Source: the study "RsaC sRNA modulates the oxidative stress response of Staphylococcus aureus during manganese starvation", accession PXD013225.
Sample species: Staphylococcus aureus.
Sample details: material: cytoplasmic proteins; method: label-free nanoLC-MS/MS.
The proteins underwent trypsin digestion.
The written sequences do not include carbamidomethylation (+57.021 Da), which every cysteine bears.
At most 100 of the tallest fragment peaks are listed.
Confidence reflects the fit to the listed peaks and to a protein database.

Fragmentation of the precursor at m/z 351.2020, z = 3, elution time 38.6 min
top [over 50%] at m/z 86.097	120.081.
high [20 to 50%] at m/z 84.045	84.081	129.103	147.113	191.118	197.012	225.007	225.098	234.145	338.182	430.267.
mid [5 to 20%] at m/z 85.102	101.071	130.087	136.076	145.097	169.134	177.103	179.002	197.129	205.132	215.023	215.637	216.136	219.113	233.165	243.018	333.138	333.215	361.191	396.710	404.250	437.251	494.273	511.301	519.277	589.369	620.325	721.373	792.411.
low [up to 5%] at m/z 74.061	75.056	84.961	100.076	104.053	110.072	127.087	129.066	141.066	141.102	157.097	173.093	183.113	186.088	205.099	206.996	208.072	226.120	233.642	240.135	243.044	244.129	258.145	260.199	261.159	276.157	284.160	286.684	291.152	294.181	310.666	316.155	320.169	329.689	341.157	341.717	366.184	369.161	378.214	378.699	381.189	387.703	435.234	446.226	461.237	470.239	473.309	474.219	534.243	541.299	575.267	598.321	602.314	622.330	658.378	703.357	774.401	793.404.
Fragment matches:
147.113,y1 +K
74.061,y1^2+
234.145,y2 +S
333.215,y3 +V
430.267,y4 +P
215.637,y4^2+
225.098,b2 +SH
338.182,b3 +I
437.251,b4 +V
494.273,b5 +G
622.330,b6 +Q
129.103,y1-H2O
130.087,y1-NH3
216.136,y2-H2O
541.299,y5-NH3
598.321,y6-NH3
320.169,b3-H2O
284.160,internal PVS
84.045,imm. Q-NH3
84.081,imm. K-NH3
86.097,imm. L/I
101.071,imm. Q
110.072,imm. H
First choice: SHIVGQPVSK [0.99]
Precursor mass error: +1.9 ppm | Intensity explained: 50% | Taxon: Staphylococcus aureus | Neutral mass: 1050.584 Da | Order not fixed by the main ion series: S1-H2
Likely co-fragmented peptide: IFATTDKEK/3 at m/z 351.53, with b2 261.159, y2 276.157, y3 404.250, y4 519.277, y5 620.325, y6 721.373, y7 792.411